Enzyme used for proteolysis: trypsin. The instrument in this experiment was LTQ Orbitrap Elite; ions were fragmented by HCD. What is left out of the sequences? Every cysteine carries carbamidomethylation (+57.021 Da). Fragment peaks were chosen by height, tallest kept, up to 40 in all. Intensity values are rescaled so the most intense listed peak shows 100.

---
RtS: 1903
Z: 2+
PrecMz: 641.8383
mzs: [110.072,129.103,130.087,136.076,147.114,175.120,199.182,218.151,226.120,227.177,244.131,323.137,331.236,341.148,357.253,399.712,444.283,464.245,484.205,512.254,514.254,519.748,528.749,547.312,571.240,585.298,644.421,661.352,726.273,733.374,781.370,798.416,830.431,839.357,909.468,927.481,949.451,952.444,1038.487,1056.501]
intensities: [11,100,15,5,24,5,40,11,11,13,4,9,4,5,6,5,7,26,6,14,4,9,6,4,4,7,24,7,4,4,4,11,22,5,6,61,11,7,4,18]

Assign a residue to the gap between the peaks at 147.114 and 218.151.
Gap 71.037: alanine (A), residue mass 71.037.

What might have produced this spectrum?
LIEEHNSELAK
Estimated confidence: 99%
Not ruled out: n/a

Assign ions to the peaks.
{"147.11": "y1", "218.15": "y2", "331.24": "y3", "547.31": "y5", "661.35": "y6", "798.42": "y7", "399.71": "y7^2", "1056.50": "y9", "528.75": "y9^2", "585.30": "y10^2", "227.18": "b2", "952.44": "b8", "129.10": "y1-H2O", "130.09": "y1-NH3", "1038.49": "y9-H2O", "519.75": "y9-H2O^2", "199.18": "a2", "110.07": "imm H"}

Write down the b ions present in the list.
b2 and b8.

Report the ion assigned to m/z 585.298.
Identity of m/z 585.298: y10^2 - the last 10 residues (IEEHNSELAK), charge 2+.

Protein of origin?
Ist2p (IST2, A0A1D8PE41), residues 234 to 244.